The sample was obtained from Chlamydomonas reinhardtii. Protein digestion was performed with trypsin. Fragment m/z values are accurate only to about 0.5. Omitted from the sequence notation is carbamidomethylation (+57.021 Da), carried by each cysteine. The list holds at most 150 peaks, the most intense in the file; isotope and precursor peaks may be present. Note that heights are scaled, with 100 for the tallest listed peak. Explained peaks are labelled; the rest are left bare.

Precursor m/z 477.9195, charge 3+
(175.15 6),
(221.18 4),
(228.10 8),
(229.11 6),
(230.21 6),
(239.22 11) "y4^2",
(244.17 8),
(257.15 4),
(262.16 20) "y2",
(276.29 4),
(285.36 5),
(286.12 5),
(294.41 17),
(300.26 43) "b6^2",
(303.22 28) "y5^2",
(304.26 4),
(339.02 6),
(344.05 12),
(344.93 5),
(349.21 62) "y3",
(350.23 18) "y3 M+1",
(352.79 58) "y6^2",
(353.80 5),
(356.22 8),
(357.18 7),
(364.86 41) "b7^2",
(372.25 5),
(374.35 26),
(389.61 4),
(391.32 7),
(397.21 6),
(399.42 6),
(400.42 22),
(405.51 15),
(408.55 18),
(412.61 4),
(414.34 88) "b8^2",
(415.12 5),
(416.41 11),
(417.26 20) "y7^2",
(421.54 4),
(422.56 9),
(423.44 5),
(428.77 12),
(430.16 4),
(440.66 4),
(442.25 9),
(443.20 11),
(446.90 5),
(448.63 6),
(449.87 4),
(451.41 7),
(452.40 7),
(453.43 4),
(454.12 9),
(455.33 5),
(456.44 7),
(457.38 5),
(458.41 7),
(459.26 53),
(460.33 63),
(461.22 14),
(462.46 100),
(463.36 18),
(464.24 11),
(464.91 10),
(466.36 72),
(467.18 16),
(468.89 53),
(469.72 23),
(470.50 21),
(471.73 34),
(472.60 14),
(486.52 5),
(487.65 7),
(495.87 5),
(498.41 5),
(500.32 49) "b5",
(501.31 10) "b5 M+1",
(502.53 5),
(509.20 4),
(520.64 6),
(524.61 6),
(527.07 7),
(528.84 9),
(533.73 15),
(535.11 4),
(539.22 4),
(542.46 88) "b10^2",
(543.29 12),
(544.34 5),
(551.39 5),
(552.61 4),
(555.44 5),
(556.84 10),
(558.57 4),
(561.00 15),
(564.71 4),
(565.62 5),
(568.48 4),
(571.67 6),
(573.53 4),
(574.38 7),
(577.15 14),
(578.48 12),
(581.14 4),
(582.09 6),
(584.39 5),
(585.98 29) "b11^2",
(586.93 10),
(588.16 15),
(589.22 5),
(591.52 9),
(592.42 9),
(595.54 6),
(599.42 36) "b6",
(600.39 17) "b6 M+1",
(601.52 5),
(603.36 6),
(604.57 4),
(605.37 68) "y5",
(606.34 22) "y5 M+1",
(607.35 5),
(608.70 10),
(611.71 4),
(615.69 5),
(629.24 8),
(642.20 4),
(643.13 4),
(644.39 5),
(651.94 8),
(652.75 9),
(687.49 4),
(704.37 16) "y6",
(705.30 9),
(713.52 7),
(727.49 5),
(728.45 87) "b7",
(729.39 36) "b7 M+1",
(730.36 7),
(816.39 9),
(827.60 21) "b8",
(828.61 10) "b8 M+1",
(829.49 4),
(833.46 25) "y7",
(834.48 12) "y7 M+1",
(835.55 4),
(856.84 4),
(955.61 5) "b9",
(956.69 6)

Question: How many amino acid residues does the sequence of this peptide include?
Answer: 13 residues.

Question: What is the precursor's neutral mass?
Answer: 1430.737 Da, from (m/z − 1.00728) × 3.

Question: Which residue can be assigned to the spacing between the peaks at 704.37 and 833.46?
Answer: The distance between the peaks is 129.09, which fits the residue mass of glutamate (E), 129.04.

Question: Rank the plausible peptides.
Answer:
1. KGSNLVEVQQSSR (0.99)

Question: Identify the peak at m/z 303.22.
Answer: Peak m/z 303.22 -> y5^2: the last 5 residues (QQSSR), charge 2+.

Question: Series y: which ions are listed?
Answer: y2, y3, y4, y5, y6 and y7.